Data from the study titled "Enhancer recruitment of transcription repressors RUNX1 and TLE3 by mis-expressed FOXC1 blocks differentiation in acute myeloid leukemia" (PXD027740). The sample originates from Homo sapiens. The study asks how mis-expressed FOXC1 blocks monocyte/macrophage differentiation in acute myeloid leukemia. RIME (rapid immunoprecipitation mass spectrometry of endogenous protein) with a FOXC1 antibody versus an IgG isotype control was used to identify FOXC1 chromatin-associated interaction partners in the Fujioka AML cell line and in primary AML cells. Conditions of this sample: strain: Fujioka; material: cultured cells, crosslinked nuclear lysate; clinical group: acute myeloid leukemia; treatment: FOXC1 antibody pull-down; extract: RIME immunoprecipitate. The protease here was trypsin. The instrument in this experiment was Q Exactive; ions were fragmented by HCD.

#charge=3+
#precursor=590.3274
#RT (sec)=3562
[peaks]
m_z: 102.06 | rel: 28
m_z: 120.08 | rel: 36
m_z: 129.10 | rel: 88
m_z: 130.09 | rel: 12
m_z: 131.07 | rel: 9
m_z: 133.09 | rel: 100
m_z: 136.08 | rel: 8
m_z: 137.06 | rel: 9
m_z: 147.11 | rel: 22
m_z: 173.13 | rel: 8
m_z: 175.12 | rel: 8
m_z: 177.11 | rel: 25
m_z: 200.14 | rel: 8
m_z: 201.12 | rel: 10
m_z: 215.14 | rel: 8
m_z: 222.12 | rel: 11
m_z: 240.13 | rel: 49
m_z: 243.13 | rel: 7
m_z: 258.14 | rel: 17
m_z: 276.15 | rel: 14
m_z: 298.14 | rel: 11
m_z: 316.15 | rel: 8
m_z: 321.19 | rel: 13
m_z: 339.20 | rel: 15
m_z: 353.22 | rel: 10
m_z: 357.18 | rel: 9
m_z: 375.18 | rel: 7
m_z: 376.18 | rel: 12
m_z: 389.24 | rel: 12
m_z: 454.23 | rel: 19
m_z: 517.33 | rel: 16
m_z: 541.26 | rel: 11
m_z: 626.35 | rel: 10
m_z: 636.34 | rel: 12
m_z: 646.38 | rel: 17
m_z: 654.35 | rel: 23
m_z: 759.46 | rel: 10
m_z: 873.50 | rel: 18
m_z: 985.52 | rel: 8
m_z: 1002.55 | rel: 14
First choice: (pyro)-QKVDSLLENLEKIEK
ID confidence: firm
Modifications: cyclisation to pyroglutamate on the N-terminus
Molecular formula: C78H133N19O27
Mass error: -0.8 ppm
Bond coverage: 13 of 14
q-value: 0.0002
Neutral mass: 1767.960 Da
Explained peaks: {"immonium E": 102.06, "y1-H2O": 129.10, "y1-NH3": 130.09, "y1": 147.11, "SL-CO internal": 173.13, "SL internal": 201.12, "LE-CO internal": 215.14, "b2-H2O": 222.12, "b2": 240.13, "LE internal": 243.13, "y2-H2O": 258.14, "y2": 276.15, "DSL-H2O internal": 298.14, "DSL internal": 316.15, "b3-H2O": 321.19, "b3": 339.20, "LEN internal": 357.18, "y3": 389.24, "b4": 454.23, "y4": 517.33, "b5": 541.26, "a6": 626.35, "b6-H2O": 636.34, "y5": 646.38, "b6": 654.35, "y6": 759.46, "y7": 873.50, "y8-NH3": 985.52, "y8": 1002.55}